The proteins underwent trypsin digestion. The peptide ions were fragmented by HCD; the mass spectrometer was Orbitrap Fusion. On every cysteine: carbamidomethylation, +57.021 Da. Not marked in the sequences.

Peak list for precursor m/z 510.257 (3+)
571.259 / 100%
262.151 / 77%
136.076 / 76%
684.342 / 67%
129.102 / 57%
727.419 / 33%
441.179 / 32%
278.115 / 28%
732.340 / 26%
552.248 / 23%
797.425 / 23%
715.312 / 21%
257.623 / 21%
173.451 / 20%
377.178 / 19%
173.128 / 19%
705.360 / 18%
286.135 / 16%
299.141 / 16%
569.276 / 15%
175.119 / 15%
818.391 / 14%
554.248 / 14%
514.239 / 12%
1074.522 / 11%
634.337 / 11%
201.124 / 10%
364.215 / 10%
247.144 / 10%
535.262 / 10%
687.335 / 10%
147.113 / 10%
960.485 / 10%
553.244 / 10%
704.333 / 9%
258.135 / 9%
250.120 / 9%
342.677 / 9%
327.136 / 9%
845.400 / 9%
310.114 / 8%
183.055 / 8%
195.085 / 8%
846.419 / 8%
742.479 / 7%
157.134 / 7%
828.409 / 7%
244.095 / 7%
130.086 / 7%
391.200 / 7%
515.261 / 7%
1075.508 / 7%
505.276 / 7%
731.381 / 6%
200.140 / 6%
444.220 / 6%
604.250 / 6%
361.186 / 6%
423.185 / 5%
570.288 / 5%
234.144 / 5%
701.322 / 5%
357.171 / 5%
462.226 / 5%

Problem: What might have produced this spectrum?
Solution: KYYNYLIGHN[+0.9840]SR
Conf.: confident

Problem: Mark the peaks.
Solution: 175.119 [y_1], 262.151 [y_2], 377.178 [y_3], 514.239 [y_4], 257.623 [y_4²⁺], 571.259 [y_5], 286.135 [y_5²⁺], 684.342 [y_6], 342.677 [y_6²⁺], 797.425 [y_7], 960.485 [y_8], 1074.522 [y_9], 569.276 [b_4], 732.340 [b_5], 553.244 [y_5-H2O], 552.248 [b_4-NH3], 715.312 [b_5-NH3], 828.409 [b_6-NH3], 250.120 [int YN-CO], 278.115 [int YN], 299.141 [int YY-CO], 310.114 [int GHN[+0.9840]], 327.136 [int YY], 391.200 [int NYL], 441.179 [int YYN], 136.076 [Y immonium]

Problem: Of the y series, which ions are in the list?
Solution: y1, y2, y3, y4, y5, y6, y7, y8 and y9.

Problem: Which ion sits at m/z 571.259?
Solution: At m/z 571.259 the ion is y_5, which denotes the last 5 residues (GHNSR), charge 1+.